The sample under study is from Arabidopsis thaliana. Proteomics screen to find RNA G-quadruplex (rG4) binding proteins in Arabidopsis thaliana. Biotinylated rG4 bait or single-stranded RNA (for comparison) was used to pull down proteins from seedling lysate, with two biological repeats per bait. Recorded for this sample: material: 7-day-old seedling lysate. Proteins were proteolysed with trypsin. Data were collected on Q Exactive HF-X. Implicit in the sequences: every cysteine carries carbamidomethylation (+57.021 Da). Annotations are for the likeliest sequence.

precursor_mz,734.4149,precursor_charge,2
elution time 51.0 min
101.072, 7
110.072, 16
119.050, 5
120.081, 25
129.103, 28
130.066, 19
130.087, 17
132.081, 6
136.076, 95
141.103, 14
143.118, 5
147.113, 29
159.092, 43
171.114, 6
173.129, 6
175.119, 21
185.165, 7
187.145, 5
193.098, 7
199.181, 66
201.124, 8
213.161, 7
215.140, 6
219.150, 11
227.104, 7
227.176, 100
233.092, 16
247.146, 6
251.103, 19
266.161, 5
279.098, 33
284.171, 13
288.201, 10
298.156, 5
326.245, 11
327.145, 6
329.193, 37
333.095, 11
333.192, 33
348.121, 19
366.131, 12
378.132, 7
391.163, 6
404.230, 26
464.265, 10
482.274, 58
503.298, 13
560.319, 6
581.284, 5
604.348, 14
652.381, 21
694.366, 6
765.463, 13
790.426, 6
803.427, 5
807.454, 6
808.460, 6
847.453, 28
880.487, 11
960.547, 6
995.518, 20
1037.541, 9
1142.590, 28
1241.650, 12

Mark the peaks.
  110.072 H immonium
  120.081 F immonium
  129.103 y1-H2O
  130.087 y1-NH3
  147.113 y1
  199.181 a2
  227.176 b2
  266.161 y2-H2O
  284.171 y2
  326.245 b3
  378.132 int(FDD)
  464.265 y4-H2O
  482.274 y4
  652.381 y6
  765.463 y7
  880.487 y8
  995.518 y9
  1142.590 y10
  1241.650 y11

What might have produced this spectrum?
LLVFDDLGLPTHK
Match confidence: confident

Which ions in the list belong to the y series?
y1, y2, y4, y6, y7, y8, y9, y10 and y11.

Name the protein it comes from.
Large ribosomal subunit protein uL4m (At2g20060, A0A654EZG3), residues 210 to 222; it is shared, with other genes numbering 3.